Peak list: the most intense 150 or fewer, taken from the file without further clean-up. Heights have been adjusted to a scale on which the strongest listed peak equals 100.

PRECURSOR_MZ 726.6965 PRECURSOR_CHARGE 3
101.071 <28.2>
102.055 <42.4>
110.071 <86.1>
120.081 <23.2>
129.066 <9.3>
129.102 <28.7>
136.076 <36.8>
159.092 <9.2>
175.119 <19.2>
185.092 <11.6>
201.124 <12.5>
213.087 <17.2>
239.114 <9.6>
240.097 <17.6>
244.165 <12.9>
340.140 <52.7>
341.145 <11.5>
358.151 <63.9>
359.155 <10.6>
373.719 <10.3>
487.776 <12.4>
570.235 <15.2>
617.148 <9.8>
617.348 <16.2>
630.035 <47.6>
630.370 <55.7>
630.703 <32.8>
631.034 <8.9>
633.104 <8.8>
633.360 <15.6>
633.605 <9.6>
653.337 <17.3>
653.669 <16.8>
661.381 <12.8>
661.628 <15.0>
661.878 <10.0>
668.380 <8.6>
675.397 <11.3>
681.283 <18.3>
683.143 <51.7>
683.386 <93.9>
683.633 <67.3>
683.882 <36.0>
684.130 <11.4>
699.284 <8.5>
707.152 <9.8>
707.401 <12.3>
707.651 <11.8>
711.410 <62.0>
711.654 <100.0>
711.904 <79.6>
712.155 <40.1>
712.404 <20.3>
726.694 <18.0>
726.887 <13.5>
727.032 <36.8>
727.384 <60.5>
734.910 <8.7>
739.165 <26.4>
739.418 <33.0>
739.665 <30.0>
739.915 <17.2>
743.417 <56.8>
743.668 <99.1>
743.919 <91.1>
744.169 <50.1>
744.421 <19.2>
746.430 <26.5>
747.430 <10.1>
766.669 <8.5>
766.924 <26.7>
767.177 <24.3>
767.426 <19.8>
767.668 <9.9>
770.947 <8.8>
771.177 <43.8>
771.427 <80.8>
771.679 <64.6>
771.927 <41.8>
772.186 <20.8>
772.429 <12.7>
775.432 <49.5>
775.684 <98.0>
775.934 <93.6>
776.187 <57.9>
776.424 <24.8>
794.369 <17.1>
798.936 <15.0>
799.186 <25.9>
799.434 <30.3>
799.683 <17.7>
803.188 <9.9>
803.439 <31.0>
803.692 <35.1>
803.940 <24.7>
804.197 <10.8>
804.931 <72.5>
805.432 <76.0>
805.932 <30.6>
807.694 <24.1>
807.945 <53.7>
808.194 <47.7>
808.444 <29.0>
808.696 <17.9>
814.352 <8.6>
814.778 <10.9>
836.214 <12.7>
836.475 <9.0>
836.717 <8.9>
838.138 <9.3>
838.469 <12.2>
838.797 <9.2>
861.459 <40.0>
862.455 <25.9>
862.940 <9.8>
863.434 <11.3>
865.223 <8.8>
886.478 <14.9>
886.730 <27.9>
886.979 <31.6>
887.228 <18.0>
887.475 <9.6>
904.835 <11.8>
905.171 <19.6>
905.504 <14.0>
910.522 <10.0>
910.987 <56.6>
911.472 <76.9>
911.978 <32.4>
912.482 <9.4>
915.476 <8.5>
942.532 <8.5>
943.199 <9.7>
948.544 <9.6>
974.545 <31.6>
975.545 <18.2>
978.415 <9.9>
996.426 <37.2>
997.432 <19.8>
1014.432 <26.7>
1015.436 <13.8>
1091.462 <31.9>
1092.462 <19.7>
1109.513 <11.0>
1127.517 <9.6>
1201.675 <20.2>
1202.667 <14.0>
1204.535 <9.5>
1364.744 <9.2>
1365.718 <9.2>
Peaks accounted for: 101.071 imm. Q, 110.071 imm. H, 120.081 imm. F, 129.102 y1-H2O, 136.076 imm. Y, 244.165 y2, 340.140 b3-H2O, 341.145 b3-H2O isotope, 358.151 b3, 359.155 b3 isotope, 373.719 y6++, 487.776 y8++, 570.235 b5, 653.337 y17+++, 653.669 y17+++ isotope, 675.397 y5, 726.694 parent+++, 727.032 parent+++ isotope, 746.430 y6, 747.430 y6 isotope, 804.931 y14++, 805.432 y14++ isotope, 805.932 y14++ 2nd isotope, 814.352 b7, 861.459 y7, 862.455 y7 isotope, 974.545 y8, 975.545 y8 isotope, 1091.462 b10, 1092.462 b10 isotope, 1201.675 y11, 1204.535 b11, 1364.744 y12
Candidate peptides:
1. GYHPDPFYGGILDAFRQPK 99%
Molecular formula: C103H144N26O27
Theoretical neutral mass: 2177.0694 Da
Precursor mass error: -0.8 ppm
Intensity explained: 22%
Bond coverage: 11 of 18
Source protein: Glycoside hydrolase family 2 sugar binding (Amuc_0539, B2UP07)
Position in protein: 602-620
Measured neutral mass: 2177.068 Da

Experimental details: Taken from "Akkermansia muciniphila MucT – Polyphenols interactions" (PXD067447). Organism of origin: Akkermansia muciniphila ATCC BAA-835. Protein digestion was performed with trypsin. MS2 spectra: HCD, acquired on Orbitrap Exploris 480.